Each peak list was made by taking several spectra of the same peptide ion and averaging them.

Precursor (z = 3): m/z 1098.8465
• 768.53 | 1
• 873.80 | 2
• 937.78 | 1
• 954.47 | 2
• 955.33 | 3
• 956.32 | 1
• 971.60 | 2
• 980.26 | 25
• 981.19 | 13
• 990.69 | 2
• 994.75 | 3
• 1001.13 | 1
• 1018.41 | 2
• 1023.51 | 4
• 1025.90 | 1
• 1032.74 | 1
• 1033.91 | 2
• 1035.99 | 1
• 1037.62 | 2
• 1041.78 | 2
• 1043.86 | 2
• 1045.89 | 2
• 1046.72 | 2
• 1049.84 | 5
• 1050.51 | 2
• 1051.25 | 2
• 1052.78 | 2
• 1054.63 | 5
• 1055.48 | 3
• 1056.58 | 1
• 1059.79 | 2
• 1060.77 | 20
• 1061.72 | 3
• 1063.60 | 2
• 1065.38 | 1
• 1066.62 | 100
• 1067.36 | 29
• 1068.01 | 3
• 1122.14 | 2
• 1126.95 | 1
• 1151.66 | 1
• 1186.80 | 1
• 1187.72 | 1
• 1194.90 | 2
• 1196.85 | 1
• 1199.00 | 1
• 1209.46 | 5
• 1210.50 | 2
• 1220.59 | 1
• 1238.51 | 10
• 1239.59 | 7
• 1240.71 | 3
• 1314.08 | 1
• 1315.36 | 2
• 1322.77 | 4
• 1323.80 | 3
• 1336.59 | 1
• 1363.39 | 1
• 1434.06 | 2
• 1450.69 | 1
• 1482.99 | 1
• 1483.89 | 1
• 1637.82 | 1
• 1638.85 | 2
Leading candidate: SRSPGSPVGEGTGS(ph)PPKWQIGEQEFEALMR
Conf.: likely
Also possible: SRSPGSPVGEGT(ph)GSPPKWQIGEQEFEALMR - unlikely
Same sequence; the site is what is uncertain.
Fragment ions under the best match:
954.47	b10
980.26	y16²⁺
994.75	b20-H3PO4²⁺
1023.51	y8
1043.86	b20²⁺
1054.63	y17-H2O²⁺
1066.62	p-H3PO4³⁺
1122.14	y20-H3PO4²⁺
1209.46	y10
1210.50	y10 iso1
1238.51	b14-H3PO4
1239.59	b14-H3PO4 iso1
1322.77	y11
1323.80	y11 iso1

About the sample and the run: Origin (species): Plasmodium falciparum. Tandem mass spectra were obtained by CID. Low-resolution MS/MS; allow 0.5 m/z on fragment masses.